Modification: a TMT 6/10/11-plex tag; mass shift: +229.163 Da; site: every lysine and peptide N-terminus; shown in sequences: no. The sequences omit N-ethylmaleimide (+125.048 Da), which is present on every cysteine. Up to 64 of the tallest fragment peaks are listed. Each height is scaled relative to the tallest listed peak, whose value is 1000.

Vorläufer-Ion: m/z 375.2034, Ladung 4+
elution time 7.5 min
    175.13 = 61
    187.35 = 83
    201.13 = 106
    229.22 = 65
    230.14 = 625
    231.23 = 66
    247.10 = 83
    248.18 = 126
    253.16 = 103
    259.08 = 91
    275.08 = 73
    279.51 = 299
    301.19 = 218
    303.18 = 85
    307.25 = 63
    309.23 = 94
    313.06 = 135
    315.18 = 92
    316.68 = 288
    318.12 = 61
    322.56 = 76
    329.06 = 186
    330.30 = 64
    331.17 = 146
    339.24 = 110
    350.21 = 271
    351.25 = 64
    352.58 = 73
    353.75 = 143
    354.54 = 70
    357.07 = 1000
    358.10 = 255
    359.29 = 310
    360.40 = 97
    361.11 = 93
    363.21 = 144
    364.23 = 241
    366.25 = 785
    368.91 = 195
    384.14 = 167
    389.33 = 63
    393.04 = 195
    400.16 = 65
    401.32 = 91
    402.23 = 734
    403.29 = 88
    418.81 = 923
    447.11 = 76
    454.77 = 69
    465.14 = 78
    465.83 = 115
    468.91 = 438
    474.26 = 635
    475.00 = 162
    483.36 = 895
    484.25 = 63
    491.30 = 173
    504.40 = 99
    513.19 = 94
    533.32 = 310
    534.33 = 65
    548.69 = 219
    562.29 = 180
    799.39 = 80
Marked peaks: 491.30 is y(2) +DK, 562.29 is y(3) +A, 350.21 is y(4)^2 +H, 418.81 is y(5)^2 +H, 483.36 is y(6)^2 +E, 548.69 is y(7)^2 +M, 366.25 is y(7)^3, 301.19 is b(1) +A, 402.23 is b(2) +T, 533.32 is b(3) +M, 799.39 is b(5) +EH, 468.91 is b(6)^2 +H, 504.40 is b(7)^2 +A, 474.26 is y(2)-17 or y(6)-18^2, 403.29 is b(2) isotope, 534.33 is b(3) isotope
Ranking: {"ATMEHHADK": "secure"}
Molecular formula: C58[13C]8H106N16[15N]2O19S
Mass error: +2.2 ppm
Intensity explained: 46%
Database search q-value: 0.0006
Protein: [Pyruvate dehydrogenase (acetyl-transferring)] kinase isozyme 1, mitochondrial (Pdk1, Q8BFP9)
Location: 285-293
Organism: Mus musculus
Precursor neutral mass: 1496.784 Da
Order not fixed by the main ion series: D8-K9

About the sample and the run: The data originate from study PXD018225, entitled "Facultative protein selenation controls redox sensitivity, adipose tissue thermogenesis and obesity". The sample originates from Mus musculus. Peptides were generated by digestion with trypsin. The peptide ions were fragmented by CID; the mass spectrometer was LTQ Orbitrap Velos. The fragment scans are low resolution (about ±0.5 m/z).